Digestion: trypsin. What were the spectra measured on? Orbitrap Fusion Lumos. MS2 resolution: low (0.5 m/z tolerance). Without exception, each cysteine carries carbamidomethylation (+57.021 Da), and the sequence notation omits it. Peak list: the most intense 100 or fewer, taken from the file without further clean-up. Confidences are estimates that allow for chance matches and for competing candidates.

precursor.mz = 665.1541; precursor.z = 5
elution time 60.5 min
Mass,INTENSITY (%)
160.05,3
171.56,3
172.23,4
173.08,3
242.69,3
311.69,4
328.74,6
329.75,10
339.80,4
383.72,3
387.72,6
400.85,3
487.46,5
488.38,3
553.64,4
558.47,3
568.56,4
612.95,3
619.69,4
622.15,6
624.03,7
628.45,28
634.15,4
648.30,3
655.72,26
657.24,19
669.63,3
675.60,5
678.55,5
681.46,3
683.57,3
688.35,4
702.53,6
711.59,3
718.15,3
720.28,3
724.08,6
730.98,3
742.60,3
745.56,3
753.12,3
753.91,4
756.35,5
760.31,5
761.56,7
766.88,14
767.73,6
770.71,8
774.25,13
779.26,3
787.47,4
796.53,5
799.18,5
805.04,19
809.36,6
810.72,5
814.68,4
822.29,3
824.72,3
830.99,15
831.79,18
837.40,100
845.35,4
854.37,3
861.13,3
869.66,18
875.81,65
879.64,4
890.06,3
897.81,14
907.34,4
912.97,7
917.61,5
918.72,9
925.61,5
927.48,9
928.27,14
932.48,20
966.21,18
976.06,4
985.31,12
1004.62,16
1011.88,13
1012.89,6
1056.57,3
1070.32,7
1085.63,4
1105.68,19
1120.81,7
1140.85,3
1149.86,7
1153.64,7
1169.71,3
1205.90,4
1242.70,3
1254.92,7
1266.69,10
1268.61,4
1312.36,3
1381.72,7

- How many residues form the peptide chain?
  It contains 31 residues.

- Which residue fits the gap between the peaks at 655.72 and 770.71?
  Gap: 114.99 | Match: aspartate (D) | Residue mass: 115.03

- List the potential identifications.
  LGASVTGIDPLEENIRTAELHTSFDPALAKR
Est. probability: 0.99

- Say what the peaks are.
  487.46 is y4, 655.72 is y6, 766.88 is y20+++, 770.71 is y7, 814.68 is b9, 917.61 is y8, 1004.62 is y9, 1011.88 is y18-H2O++, 1105.68 is y10, 1149.86 is y20++, 1153.64 is b12, 1242.70 is y11, 1312.36 is y23++